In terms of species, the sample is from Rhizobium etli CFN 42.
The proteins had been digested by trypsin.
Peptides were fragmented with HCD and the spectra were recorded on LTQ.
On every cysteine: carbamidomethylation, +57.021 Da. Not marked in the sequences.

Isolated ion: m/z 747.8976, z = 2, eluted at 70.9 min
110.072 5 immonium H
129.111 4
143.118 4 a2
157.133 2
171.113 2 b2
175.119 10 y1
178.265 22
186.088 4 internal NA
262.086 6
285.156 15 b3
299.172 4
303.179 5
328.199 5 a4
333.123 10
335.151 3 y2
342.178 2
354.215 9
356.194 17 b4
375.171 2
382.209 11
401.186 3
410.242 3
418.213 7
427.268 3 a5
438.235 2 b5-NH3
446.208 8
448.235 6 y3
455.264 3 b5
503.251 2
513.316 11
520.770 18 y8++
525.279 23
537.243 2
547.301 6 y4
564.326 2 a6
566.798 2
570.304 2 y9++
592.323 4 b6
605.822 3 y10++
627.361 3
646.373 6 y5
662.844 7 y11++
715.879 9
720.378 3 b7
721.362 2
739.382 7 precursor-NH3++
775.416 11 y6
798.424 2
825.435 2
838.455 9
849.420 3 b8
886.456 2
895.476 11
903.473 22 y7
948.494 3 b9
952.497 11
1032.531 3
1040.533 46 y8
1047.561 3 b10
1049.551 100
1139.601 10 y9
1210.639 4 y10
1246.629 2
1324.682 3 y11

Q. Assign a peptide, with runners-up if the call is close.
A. GINAVHQEVVLCR (confident, 99%)
Likely co-fragmented peptide: LAGGM[Oxidation]PGGPNNPLGAR [z=2] - 299.17 = b4 | 303.18 = y3 | 446.21 = b5 | 513.32 = y5 | 627.36 = y6 | 838.46 = y8 | 895.48 = y9 | 952.50 = y10 | 1049.55 = y11